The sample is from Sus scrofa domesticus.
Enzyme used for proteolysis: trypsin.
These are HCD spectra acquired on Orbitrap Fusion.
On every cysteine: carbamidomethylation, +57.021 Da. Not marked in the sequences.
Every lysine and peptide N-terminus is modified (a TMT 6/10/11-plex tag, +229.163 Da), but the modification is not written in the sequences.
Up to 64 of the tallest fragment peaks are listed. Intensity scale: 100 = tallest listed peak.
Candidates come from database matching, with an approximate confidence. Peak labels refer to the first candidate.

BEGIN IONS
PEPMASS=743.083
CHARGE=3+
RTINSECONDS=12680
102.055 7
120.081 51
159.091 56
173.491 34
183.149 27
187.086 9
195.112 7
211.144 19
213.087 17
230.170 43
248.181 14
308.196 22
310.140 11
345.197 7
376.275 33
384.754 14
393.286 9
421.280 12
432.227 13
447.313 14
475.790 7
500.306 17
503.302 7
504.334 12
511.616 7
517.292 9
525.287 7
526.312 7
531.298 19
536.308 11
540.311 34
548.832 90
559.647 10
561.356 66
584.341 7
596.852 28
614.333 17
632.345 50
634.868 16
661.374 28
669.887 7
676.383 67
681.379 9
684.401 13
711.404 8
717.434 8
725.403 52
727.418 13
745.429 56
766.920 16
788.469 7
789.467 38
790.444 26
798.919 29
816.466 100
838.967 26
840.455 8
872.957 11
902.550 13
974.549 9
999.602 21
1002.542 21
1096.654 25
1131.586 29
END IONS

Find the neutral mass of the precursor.
The value is 2226.227 Da, the product of (m/z − 1.00728) and 3.

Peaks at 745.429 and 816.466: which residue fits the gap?
A difference of 71.037 is observed; it matches alanine (A), residue mass 71.037.

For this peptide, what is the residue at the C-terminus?
It is lysine (K).

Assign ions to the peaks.
y1 +K = 376.275; y2 +A = 447.313; y3 +G = 504.334; y4 +G = 561.356; y5 +D = 676.383; y6 +I = 789.467; y7 +L = 902.550; y8 +P = 999.602; y8++ = 500.306; y9 +P = 1096.654; y9++ = 548.832; b1 +D = 345.197; b2 +S = 432.227; b3 +V = 531.298; b4 +T = 632.345; b5 +L = 745.429; b6 +A = 816.466; b7 +W = 1002.542; b8 +E = 1131.586; y14-NH3++ = 840.455; b4-H2O = 614.333; b5-H2O = 727.418; a3 = 503.302; a5 = 717.434; a6 = 788.469; a7 = 974.549; int(PL-CO) = 183.149; int(PP) = 195.112; int(PL) = 211.144; int(PPL) = 308.196; int(PPLI) = 421.280; int(PPLID) = 536.308; Imm-E = 102.055; Imm-W = 159.091; intact tag = 230.170

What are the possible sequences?
DSVTLAWEPPLIDGGAK
Posterior probability: 0.99